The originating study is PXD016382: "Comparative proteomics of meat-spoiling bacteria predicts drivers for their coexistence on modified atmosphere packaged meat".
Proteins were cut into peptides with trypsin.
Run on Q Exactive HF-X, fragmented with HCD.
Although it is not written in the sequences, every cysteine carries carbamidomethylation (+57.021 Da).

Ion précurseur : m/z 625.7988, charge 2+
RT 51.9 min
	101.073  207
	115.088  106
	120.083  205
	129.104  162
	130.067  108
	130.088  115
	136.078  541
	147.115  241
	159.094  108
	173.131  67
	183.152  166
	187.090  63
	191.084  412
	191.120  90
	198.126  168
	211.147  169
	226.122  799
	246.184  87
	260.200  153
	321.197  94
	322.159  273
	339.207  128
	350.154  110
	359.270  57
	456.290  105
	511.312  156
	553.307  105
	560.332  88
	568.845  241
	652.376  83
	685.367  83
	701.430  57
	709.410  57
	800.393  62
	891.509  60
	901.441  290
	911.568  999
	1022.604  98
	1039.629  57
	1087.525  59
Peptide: YWTDFYEVK - 99%
Formula: C62H79N11O17 | Calculated mass: 1249.5655 Da | Bond coverage: 6 of 8 | Order taken from the database: F5-E7
Matched peaks:
imm. F 120.083
y1-H2O 129.104
y1-NH3 130.088
imm. Y 136.078
y1 147.115
imm. W 159.094
y2 246.184
a2 322.159
b2 350.154
y5 685.367
y6 800.393
y7 901.441
y8 1087.525
Likely interfering peptide: IPQPLENVVLK (2+), giving b2 211.147, y2 260.200, b3 339.207, y3 359.270, y6 701.430, b8 891.509, y8 911.568, y9 1039.629